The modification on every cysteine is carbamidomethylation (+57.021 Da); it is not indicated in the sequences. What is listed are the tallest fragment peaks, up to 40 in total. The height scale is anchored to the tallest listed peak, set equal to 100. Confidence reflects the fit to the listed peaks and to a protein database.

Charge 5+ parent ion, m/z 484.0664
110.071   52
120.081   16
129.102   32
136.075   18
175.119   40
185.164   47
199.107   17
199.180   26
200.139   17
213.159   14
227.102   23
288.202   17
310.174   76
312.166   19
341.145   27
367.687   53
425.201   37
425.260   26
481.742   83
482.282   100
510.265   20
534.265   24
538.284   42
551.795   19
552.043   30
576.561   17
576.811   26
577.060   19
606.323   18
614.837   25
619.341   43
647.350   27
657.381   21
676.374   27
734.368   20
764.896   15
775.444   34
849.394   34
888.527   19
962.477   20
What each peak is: 175.119 y1, 288.202 y2, 425.260 y3, 482.282 y4, 619.341 y5, 310.174 y5++, 734.368 y6, 367.687 y6++, 849.394 y7, 425.201 y7++, 962.477 y8, 481.742 y8++, 538.284 y9++, 764.896 y13++, 510.265 y13+++, 213.159 b2, 647.350 b5, 888.527 b7, 614.837 b10++, 606.323 b10-NH3++, 185.164 a2, 199.107 internal-PE-CO, 227.102 internal-PE, 341.145 internal-PEN, 534.265 internal-VYRD, 110.071 H immonium, 136.075 Y immonium
Call: IVYRDLKPENILLDDHGHIR
How sure: 99%
Not ruled out: none in contention
Species: Homo sapiens

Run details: Organism: Homo sapiens. The sample: strain: HEK293; material: cells; extract: total proteome; method: SILAC labelling; fraction: 01. Peptides were produced with trypsin as the protease. Fragmentation used: HCD.